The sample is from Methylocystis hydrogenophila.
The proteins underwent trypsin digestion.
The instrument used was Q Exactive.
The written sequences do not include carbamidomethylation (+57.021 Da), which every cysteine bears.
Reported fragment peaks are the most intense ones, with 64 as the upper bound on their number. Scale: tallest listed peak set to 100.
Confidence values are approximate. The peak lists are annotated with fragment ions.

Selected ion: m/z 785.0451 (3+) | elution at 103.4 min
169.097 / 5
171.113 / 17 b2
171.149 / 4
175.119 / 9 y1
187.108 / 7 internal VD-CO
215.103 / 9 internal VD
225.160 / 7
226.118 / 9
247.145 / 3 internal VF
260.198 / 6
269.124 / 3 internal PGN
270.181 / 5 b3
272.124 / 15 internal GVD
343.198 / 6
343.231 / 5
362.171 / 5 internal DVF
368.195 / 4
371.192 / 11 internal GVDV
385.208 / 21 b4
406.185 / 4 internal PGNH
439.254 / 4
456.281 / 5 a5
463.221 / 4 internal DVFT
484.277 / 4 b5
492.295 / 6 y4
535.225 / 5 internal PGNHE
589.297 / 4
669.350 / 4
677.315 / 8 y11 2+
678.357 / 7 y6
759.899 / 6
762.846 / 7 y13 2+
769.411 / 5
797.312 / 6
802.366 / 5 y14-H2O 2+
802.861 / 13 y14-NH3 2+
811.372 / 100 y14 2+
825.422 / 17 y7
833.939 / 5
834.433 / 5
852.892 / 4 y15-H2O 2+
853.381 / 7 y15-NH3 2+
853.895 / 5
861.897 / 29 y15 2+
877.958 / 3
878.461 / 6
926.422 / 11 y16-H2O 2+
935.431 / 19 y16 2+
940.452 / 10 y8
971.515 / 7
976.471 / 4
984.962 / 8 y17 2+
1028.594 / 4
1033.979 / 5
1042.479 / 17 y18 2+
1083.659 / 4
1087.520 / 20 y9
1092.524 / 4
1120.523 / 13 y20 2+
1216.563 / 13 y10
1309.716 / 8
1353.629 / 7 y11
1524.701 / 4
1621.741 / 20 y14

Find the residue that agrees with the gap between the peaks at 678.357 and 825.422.
The gap amounts to 147.065; the matching residue is phenylalanine (F) at residue mass 147.068.

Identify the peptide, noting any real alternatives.
IGVDVFTPGNHEFDFGEAVFR
Probability: 99%

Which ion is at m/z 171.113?
Ion b2 is the peak at m/z 171.113: the first 2 residues (IG), charge 1+.

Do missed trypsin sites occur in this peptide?
Zero.